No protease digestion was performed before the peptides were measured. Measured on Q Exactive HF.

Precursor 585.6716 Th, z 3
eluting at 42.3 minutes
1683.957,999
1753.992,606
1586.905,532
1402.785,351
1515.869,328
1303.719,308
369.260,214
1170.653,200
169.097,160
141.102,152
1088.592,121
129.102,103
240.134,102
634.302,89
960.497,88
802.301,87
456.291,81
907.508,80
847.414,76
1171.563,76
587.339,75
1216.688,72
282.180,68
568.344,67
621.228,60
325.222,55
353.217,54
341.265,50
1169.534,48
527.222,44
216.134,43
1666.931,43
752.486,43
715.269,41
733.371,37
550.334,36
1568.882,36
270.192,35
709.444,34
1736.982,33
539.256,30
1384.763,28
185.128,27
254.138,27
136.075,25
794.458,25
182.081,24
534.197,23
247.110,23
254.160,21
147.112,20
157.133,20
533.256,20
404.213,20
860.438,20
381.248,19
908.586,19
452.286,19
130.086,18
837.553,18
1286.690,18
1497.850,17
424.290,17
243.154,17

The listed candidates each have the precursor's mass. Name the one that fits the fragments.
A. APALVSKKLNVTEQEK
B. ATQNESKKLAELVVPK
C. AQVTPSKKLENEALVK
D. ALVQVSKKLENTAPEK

Option A. Matched fragment ions of the b and y series: 19 for A, 2 for B, 2 for C and 3 for D.

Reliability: high, 99%
Peak annotations: y1 at 147.11, y3 at 404.21, y4 at 533.26, y5 at 634.30, y6 at 733.37, y7 at 847.41, y8 at 960.50, y9 at 1088.59, y10 at 1216.69, y11 at 1303.72, y12 at 1402.79, y13 at 1515.87, y14 at 1586.91, y15 at 1683.96, b2 at 169.10, b3 at 240.13, b4 at 353.22, b5 at 452.29, b9 at 908.59, y1-H2O at 129.10, y1-NH3 at 130.09, y11-NH3 at 1286.69, y13-H2O at 1497.85, y15-NH3 at 1666.93, a2 at 141.10, a4 at 325.22, a5 at 424.29, int(AL-CO) at 157.13, int(AL) at 185.13, int(SK) at 216.13, int(PAL) at 282.18, int(PALV) at 381.25